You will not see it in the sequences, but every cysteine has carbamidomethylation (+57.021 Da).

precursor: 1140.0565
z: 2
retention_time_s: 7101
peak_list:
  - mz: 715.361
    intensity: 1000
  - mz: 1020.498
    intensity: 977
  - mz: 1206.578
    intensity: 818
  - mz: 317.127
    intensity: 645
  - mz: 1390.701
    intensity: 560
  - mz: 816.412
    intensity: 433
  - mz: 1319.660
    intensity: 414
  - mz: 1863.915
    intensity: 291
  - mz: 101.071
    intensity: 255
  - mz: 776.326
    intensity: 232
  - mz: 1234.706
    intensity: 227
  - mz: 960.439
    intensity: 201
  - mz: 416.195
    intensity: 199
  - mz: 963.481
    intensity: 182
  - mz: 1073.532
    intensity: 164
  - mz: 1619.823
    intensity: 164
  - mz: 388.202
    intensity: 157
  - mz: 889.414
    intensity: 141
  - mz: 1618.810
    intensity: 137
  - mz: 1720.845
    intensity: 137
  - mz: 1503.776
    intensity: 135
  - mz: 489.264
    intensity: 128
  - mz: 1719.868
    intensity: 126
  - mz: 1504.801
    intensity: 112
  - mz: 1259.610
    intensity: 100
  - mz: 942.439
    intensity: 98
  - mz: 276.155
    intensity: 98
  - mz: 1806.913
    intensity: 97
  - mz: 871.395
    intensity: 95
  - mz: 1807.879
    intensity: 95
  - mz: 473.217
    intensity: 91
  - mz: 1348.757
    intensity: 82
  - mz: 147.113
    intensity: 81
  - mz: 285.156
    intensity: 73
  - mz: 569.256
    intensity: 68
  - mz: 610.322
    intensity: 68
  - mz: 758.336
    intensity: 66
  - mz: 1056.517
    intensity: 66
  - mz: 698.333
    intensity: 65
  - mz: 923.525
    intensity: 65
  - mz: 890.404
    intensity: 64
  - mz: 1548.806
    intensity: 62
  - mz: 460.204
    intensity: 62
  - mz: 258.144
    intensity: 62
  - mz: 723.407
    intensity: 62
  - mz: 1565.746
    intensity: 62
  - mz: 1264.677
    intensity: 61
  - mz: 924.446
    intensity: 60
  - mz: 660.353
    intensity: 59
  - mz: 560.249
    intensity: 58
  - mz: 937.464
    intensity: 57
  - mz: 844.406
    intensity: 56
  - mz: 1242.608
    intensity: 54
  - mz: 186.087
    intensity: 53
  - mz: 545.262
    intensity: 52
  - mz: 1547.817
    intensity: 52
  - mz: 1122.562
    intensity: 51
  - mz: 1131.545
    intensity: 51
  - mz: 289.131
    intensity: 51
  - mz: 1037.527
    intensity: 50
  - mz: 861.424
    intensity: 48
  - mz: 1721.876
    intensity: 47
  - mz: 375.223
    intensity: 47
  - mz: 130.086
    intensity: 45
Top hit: MGQVGSTDIALWGFTPENVEK (99%)
Modifications: none; Molecular formula: C101H155N25O33S; Monoisotopic mass: 2278.0940 Da; Precursor error: +2.0 ppm; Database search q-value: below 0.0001; Stretches of unproven order: M1-Q3, P16-E17
Peak assignments: 715.361 [y6], 1020.498 [y9], 1206.578 [y10], 317.127 [b3], 1390.701 [y12], 816.412 [y7], 1319.660 [y11], 1863.915 [y17], 101.071 [imm Q], 776.326 [b8], 960.439 [b10], 416.195 [b4], 963.481 [y8], 1073.532 [b11], 1619.823 [y14 13C], 388.202 [a4], 889.414 [b9], 1618.810 [y14], 1503.776 [y13], 489.264 [y4], 1719.868 [y15], 1259.610 [b12], 942.439 [b10-H2O], 276.155 [y2], 871.395 [b9-H2O], 473.217 [b5], 147.113 [y1], 285.156 [int(GQV)], 569.256 [int(PENVE)], 698.333 [y6-NH3], 258.144 [y2-H2O], 560.249 [b6], 186.087 [int(GQ)], 1131.545 [precursor-NH3 2+], 289.131 [a3], 375.223 [y3], 130.086 [y1-NH3]

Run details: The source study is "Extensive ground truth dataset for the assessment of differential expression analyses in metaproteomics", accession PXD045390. Protein cleavage by trypsin. Acquired on Orbitrap Exploris 480 with HCD.